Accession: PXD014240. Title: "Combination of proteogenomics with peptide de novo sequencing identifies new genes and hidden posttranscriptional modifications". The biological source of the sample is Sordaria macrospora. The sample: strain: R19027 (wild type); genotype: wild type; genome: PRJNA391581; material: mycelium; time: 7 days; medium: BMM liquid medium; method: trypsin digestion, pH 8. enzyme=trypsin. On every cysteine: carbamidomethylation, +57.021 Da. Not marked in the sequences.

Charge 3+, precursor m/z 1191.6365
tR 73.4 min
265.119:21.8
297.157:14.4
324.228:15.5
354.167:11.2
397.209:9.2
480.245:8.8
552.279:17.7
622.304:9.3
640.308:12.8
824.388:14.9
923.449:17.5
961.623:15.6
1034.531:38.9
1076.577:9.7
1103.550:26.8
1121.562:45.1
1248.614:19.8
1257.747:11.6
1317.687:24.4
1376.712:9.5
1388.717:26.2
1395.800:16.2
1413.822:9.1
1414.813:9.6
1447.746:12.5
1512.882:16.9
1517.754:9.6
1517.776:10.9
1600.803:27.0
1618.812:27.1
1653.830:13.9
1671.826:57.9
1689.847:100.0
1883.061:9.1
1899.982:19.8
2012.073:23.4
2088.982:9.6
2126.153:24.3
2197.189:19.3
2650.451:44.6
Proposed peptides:
1. ATAAHTSPSPISPVAETAPIILAKPVEPAQSSVYTA, highly likely, 90%
Calculated mass: 3571.8774 Da
Mass error: +2.9 ppm
Protein match: glucosamine-6-phosphate deaminase (SMACR_03835, A0A8S8ZHP8)
Position in protein: 296-331
Neutral mass: 3571.888 Da
Cleavage: one end was not made by the enzyme
Order not fixed by the main ion series: A1-S7, P8-S9, P10-I11, P13-V14, P19-I20, P25-E27, P28-V33, Y34-A36
Peaks accounted for: 265.119 int(YT); 297.157 b4-H2O; 324.228 int(PII); 354.167 y3; 397.209 int(PVAE); 552.279 b12-H2O²⁺; 640.308 b7; 824.388 b9; 923.449 y9; 1034.531 b11; 1103.550 b12-H2O; 1121.562 b12; 1248.614 y12; 1317.687 b14; 1376.712 y13; 1388.717 b15; 1447.746 y14; 1517.754 b16; 1600.803 b17-H2O; 1618.812 b17; 1671.826 b18-H2O; 1689.847 b18; 1899.982 b20; 2126.153 b22; 2197.189 b23; 2650.451 b27